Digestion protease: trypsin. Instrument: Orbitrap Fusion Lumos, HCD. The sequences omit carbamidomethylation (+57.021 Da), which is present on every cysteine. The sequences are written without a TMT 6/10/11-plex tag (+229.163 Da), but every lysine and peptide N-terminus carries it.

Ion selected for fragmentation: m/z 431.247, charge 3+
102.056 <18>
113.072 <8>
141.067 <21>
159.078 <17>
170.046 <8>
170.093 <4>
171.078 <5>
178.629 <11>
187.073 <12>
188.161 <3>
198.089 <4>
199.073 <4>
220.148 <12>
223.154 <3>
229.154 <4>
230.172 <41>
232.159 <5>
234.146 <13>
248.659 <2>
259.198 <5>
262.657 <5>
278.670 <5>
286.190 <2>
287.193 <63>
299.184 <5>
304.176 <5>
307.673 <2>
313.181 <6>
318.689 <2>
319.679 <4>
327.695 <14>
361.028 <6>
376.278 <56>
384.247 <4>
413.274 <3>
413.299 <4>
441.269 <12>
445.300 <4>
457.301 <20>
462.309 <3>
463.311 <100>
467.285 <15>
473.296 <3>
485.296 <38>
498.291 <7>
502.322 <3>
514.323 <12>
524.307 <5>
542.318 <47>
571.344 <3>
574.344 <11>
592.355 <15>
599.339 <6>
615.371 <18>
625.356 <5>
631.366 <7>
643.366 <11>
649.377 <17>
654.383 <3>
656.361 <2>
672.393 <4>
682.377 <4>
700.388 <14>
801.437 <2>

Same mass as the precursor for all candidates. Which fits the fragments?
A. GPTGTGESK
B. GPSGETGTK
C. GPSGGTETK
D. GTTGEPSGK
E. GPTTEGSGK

Final answer: A, GPTGTGESK. Matched b and y ions by option: 11 for A, 3 for B, 3 for C, 2 for D and 4 for E.

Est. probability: 0.99
Identified fragments: imm E at 102.056, int TG-H2O at 141.067, int TG at 159.078, int GE at 187.073, y2-H2O 2+ at 223.154, intact tag at 230.172, y2 2+ at 232.159, a1 at 259.198, b1 at 287.193, y1 at 376.278, b2 at 384.247, y2-H2O at 445.300, a3 at 457.301, y2 at 463.311, b3-H2O at 467.285, b3 at 485.296, a4 at 514.323, b4-H2O at 524.307, b4 at 542.318, y3-H2O at 574.344, y3 at 592.355, a5 at 615.371, b5-H2O at 625.356, y4-H2O at 631.366, b5 at 643.366, y4 at 649.377, a6 at 672.393, b6-H2O at 682.377, b6 at 700.388